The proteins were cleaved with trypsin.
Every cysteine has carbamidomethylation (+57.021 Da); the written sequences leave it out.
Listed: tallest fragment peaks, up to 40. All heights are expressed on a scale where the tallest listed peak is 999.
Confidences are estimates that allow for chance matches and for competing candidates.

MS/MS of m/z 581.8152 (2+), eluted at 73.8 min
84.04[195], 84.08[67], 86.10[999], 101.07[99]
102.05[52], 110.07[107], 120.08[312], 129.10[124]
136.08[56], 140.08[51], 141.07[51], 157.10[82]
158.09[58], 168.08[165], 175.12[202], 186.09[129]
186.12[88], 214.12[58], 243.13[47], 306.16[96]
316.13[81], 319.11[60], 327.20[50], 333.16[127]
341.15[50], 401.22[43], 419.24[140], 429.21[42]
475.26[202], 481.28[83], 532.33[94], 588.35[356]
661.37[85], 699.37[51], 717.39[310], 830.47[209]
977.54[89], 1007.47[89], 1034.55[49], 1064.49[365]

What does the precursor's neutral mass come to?
1161.616 Da, which is the difference m/z − 1.00728 multiplied by 2.

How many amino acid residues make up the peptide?
It contains 10 residues.

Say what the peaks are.
* 175.12 = y(1) +R
* 475.26 = y(4) +SNV
* 588.35 = y(5) +L
* 717.39 = y(6) +E
* 830.47 = y(7) +L
* 977.54 = y(8) +F
* 186.09 = b(2) +QG
* 333.16 = b(3) +F
* 699.37 = y(6)-H2O
* 168.08 = b(2)-H2O
* 316.13 = b(3)-NH3
* 429.21 = b(4)-NH3
* 101.07 = a(1)
* 158.09 = a(2)
* 186.12 = int(NV-CO)
* 214.12 = int(NV)
* 243.13 = int(LE)
* 84.04 = immonium E-H2O
* 86.10 = immonium L/I
* 102.05 = immonium E
* 120.08 = immonium F

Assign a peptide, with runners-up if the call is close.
{"QGFLELSNVR": "firm, 99%"}

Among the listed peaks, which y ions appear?
y1, y4, y5, y6, y7 and y8.

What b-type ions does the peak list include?
b2 and b3.

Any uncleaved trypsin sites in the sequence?
No.